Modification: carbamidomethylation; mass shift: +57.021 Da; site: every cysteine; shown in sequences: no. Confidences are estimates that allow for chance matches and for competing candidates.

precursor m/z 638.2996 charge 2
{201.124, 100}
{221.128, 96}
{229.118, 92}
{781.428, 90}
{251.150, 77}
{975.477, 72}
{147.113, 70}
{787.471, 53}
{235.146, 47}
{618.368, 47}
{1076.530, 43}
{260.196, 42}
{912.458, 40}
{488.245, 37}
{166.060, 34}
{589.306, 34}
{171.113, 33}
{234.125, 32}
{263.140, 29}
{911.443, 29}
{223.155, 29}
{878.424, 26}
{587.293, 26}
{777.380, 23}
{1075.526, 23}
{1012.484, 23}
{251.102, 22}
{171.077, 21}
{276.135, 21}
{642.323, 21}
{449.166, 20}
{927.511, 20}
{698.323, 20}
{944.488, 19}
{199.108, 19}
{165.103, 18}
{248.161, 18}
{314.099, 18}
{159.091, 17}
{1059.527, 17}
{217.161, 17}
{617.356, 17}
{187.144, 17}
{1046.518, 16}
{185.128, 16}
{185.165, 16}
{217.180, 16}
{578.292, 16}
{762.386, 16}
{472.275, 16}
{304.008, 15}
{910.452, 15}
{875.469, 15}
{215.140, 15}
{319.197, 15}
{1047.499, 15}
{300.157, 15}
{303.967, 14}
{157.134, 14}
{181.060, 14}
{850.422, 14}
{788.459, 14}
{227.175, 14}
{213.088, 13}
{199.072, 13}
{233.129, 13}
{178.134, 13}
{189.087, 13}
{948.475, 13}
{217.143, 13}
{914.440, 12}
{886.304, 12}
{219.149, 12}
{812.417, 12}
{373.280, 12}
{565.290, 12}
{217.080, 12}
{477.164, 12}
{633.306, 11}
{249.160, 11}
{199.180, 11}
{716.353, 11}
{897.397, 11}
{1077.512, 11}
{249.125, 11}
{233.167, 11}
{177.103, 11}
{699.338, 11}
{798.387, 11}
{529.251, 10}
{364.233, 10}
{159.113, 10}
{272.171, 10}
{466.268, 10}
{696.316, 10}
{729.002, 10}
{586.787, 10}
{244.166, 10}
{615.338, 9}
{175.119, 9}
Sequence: ESDYYNMLLK, 0.99
Modifications: none
Elemental formula: C57H86N12O19S
Explained intensity: 16%
Protein match: AP-1 complex subunit beta-1 (AP2B1, Q08DS7)
Organism: Bos taurus
Observed mass: 1274.585 Da
Assigned peaks:
mz,ion
147.113,y1+
189.087,a2+
199.072,b2-H2O+
217.080,b2+
260.196,y2+
314.099,b3-H2O+
373.280,y3+
477.164,b4-H2O+
618.368,y5+
781.428,y6+
944.488,y7+
1059.527,y8+
Probably mixed in: DLAPTWEDLSK, charge 2, m/z 637.82; its peaks: b2+ 229.118, b3+ 300.157, y6+ 777.380, y7+ 878.424, y8+ 975.477, y9+ 1046.518

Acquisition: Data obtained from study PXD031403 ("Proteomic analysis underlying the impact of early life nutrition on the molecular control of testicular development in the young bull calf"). The sample was obtained from Bos taurus. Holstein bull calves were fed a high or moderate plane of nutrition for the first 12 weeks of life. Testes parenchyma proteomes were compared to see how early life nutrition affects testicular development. Experimental condition: material: testes parenchyma. Enzyme: trypsin. Acquisition: HCD on Q Exactive.